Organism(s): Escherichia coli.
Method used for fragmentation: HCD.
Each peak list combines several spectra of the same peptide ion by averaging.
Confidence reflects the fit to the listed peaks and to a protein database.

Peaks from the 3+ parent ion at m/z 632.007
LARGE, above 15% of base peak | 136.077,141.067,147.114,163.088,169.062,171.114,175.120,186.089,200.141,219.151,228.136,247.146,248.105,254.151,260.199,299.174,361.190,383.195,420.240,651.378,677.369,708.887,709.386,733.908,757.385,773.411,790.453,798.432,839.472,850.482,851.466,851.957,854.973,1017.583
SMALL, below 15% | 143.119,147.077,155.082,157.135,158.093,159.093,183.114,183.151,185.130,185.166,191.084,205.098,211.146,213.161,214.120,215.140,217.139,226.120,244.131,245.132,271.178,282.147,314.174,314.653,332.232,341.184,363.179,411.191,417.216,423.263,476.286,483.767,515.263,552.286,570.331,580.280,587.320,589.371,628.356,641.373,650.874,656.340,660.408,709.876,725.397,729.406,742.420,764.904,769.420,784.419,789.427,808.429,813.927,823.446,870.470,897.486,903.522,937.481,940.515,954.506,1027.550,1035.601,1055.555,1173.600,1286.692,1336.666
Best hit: ANIEIRQETPTAFYIK, very strong
Mods: none
Elemental formula: C86H136N22O26
Calculated monoisotopic mass: 1892.9996 Da
Bond coverage: 12 of 15
Species: Escherichia coli
Residues the ladder does not order: A1-N2, R6-E8
Assignments: y1 +K 147.11, y2 +I 260.20, y3 +Y 423.26, y4 +F 570.33, y5 +A 641.37, y6 +T 742.42, y7 +P 839.47, y7 2+ 420.24, y8 +T 940.52, y11 2+ +RQE 677.37, y12 2+ +I 733.91, y13 2+ +E 798.43, y14 2+ +I 854.97, b2 +AN 186.09, b3 +I 299.17, b8 954.51, b9 +T 1055.56, y6-NH3 725.40, y13-H2O 2+ 789.43, b2-NH3 169.06, b3-NH3 282.15, b4-NH3 411.19, b8-NH3 937.48, a2 158.09, a3 271.18, a9 1027.55, int. PTAF 417.22, int. RQET 515.26, int. PTAFY 580.28, immonium Y 136.08